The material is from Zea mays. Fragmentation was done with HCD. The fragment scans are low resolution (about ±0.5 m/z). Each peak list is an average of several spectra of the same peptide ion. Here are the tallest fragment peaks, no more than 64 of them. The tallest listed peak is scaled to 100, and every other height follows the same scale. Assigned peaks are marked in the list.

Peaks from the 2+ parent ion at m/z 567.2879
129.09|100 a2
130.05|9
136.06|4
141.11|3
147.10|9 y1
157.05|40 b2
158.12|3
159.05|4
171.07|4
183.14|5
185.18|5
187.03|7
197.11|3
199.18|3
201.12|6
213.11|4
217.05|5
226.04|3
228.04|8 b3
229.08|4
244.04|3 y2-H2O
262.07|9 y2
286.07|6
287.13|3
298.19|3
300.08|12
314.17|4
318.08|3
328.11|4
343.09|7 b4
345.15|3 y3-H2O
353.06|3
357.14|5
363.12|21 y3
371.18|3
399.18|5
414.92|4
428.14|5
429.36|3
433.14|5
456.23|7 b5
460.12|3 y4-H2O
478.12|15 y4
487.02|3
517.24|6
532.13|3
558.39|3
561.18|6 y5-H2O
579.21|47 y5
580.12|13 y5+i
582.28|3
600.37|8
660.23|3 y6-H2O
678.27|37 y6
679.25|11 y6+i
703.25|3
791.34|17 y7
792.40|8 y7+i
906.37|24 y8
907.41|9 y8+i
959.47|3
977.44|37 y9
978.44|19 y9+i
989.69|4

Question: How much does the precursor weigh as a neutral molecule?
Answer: 1132.561 Da, calculated as (m/z − 1.00728) × 2.

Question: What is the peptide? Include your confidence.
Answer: GVADLVTDTDK (99%)

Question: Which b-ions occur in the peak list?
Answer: b2, b3, b4 and b5.

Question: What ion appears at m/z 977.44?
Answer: mz=977.44; ion=y9; description=the last 9 residues (ADLVTDTDK), charge 1+

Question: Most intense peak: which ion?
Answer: The peak at m/z 129.09 is assigned to a2, which represents the first 2 residues (GV), charge 1+, minus CO.

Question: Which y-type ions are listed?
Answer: y1, y2, y3, y4, y5, y6, y7, y8 and y9.